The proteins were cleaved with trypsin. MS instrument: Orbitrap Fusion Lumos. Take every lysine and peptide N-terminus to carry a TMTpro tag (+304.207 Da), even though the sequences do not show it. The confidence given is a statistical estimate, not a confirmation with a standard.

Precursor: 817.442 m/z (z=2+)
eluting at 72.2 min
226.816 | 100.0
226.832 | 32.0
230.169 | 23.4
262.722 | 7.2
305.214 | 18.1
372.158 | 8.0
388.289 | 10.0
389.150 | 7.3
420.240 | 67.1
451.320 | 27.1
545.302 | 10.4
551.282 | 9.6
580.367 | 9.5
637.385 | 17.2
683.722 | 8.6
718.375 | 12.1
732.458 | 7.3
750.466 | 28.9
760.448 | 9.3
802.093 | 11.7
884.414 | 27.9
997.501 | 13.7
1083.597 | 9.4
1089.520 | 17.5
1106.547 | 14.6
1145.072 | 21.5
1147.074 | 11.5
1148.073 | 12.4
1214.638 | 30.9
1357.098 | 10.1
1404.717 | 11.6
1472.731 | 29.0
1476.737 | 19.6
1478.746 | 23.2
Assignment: N[Deamidated]MAFDLGEK (0.99)
Chemical formula: C60[13C]14H118N12[15N]4O22S
Monoisotopic mass: 1632.8678 Da
Intensity explained: 39%
Bond coverage: 6 of 8
Annotation: y1 (451.320); y2 (580.367); y3 (637.385); y4 (750.466); y7 (1083.597); y8 (1214.638); b1 (420.240); b2 (551.282); b5 (884.414); b6 (997.501); y4-H2O (732.458); tag ion (305.214)